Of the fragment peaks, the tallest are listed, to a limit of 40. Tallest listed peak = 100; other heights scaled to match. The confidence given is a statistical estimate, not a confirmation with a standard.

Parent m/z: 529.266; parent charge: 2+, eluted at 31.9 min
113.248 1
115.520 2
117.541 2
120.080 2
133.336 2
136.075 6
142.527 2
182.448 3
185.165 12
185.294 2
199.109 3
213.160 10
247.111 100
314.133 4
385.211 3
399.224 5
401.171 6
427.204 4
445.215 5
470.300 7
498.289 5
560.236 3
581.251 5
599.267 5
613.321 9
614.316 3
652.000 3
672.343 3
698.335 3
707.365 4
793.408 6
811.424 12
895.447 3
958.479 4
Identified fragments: y2 247.11, y4 445.22, y5 560.24, b2 213.16, b4 399.22, b5 498.29, b6 613.32, b8 811.42, y4-H2O 427.20, b8-H2O 793.41, a2 185.17, a5 470.30, PT internal 199.11, DPT internal 314.13
Plausible peptides:
1) VIEGVDPTPM (prob. 0.99)
Formula: C46H76N10O16S | Explained intensity: 74% | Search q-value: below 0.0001 | Protein match: ATP-dependent Clp protease ATP-binding subunit ClpC1 (clpC1, A0A0D8FUM5) | Location: 824-833 | Protein's organism: Ferrimicrobium acidiphilum | Neutral mass: 1056.517 Da | Specificity: one end was not made by the enzyme | Order taken from the database: V1-I2, E3-G4, P7-T8, P9-M10

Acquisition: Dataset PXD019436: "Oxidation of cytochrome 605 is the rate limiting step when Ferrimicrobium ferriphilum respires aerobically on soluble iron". Organism: Ferrimicrobium acidiphilum DSM 19497. Conditions of this sample: strain: DSM 19497; material: cells. Digested with trypsin. The instrument in this experiment was Orbitrap Fusion; ions were fragmented by HCD.